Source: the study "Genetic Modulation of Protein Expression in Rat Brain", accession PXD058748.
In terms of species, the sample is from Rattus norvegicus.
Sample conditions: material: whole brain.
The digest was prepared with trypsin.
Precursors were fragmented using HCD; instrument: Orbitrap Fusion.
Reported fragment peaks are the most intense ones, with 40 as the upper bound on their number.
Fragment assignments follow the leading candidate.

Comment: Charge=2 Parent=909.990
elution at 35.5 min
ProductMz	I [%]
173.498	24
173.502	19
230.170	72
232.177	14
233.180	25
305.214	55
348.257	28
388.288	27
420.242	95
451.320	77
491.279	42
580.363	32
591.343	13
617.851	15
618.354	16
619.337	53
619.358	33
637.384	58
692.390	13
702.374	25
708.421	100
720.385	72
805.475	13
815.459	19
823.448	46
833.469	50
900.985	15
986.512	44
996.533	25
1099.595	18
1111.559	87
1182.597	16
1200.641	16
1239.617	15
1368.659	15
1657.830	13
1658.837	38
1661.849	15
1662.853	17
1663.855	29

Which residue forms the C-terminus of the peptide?
K, lysine.

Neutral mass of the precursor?
It comes to 1817.965 Da, via (m/z − 1.00728) × 2.

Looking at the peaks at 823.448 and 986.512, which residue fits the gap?
Gap 163.064: tyrosine (Y), residue mass 163.063.

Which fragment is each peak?
451.320 -> y1 +K[TMTpro] | 580.363 -> y2 +E | 637.384 -> y3 +G | 708.421 -> y4 +A | 823.448 -> y5 +D | 986.512 -> y6 +Y | 1099.595 -> y7 +L | 1200.641 -> y8 +T | 420.242 -> b1 +[TMTpro]-D | 491.279 -> b2 +A | 619.337 -> b3 +Q | 720.385 -> b4 +T | 833.469 -> b5 +L | 996.533 -> b6 +Y | 1111.559 -> b7 +D | 1182.597 -> b8 +A | 1239.617 -> b9 +G | 1368.659 -> b10 +E | 702.374 -> b4-H2O | 815.459 -> b5-H2O | 591.343 -> a3 | 692.390 -> a4 | 805.475 -> a5 | 900.985 -> prec-H2O²⁺ | 305.214 -> cleaved tag

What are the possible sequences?
- [TMTpro]-DAQTLYDAGEK[TMTpro] | 99%